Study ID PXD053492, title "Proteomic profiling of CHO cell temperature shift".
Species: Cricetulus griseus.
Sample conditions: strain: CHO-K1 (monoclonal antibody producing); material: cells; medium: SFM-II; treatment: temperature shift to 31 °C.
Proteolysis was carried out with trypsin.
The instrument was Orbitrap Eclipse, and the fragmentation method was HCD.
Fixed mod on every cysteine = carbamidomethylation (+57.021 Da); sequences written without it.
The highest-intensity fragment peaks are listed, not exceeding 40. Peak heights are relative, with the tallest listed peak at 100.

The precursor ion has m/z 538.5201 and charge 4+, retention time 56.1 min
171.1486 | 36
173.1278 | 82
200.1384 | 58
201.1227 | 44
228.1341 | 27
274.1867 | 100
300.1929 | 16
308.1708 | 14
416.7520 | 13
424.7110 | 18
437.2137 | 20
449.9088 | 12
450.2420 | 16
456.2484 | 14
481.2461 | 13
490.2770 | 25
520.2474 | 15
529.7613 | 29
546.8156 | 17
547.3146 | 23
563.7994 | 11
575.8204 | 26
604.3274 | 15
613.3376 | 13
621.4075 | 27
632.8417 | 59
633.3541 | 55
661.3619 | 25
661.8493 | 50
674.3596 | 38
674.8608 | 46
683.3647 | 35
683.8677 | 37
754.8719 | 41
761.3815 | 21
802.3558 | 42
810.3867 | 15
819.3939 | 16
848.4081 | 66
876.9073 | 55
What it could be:
  SLVVDEGEDDLGQGRHPLSK, probability 90%
Modifications: none
Molecular formula: C90H147N27O34
Calculated monoisotopic mass: 2150.0604 Da
Precursor error: -4.2 ppm
Intensity explained: 29%
Bond coverage: 9 of 19
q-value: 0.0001
Observed mass: 2150.051 Da
Residues whose order the peaks leave open: S1-L2, G7-E8, G12-K20
Peak annotations:
173.1278 → a_2
201.1227 → b_2
300.1929 → b_3
490.2770 → y_9^2
546.8156 → y_10^2
604.3274 → y_11^2
661.8493 → y_12^2
754.8719 → y_14^2
810.3867 → y_15-H2O^2
819.3939 → y_15^2
876.9073 → y_16^2